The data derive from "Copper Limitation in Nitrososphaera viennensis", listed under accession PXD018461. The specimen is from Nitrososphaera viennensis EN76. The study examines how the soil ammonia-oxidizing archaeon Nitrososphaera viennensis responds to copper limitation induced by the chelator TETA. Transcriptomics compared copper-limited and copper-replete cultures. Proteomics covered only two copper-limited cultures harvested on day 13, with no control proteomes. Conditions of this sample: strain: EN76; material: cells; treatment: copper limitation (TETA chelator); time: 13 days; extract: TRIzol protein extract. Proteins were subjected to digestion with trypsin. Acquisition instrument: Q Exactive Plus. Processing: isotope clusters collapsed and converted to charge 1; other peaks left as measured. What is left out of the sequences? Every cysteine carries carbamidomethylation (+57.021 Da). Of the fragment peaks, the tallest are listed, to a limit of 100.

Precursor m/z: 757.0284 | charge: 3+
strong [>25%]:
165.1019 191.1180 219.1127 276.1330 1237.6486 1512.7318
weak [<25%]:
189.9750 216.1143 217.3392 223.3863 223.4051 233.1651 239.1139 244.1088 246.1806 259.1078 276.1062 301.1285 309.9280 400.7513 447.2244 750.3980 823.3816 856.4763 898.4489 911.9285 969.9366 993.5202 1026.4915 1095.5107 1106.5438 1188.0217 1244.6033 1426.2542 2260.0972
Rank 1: AFLDIYHTHEEYSVNM[Oxidation]RK - 60%
Precursor neutral mass: 2268.063 Da
What each peak is:
a2+: 191.1180
b2+: 219.1127
b4+: 447.2244
y6+: 750.3980
y14++: 911.9285
y10-CH4SO+: 1244.6033